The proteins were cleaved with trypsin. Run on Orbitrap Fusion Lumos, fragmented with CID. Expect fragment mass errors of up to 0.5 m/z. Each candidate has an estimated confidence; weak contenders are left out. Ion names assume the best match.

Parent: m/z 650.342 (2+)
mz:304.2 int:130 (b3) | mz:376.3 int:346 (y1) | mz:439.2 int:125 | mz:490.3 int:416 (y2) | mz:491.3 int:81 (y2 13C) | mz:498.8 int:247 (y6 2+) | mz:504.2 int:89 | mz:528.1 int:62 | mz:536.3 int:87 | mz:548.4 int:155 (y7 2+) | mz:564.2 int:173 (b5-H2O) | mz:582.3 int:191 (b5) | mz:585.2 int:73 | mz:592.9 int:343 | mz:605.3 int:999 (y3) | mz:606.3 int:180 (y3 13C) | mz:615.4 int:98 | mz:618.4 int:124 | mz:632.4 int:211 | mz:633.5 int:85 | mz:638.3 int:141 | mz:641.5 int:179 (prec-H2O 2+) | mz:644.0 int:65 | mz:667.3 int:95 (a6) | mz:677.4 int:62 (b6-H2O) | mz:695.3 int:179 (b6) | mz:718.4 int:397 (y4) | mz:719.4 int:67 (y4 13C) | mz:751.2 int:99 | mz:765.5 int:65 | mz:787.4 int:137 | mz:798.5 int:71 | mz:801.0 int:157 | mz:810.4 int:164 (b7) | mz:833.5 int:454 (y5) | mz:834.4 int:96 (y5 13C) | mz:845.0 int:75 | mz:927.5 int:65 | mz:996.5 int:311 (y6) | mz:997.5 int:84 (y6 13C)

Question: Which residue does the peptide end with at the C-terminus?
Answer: That is lysine (K).

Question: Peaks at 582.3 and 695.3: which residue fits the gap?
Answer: The gap equals 113.0 and corresponds to leucine or isoleucine (L/I), which has a residue mass of 113.1.

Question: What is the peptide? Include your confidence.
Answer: FGVYDIDNK[TMT6plex]
Conf.: 99%

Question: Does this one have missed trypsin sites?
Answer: Zero missed sites.

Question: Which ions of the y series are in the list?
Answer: y1, y2, y3, y4, y5, y6 and y7.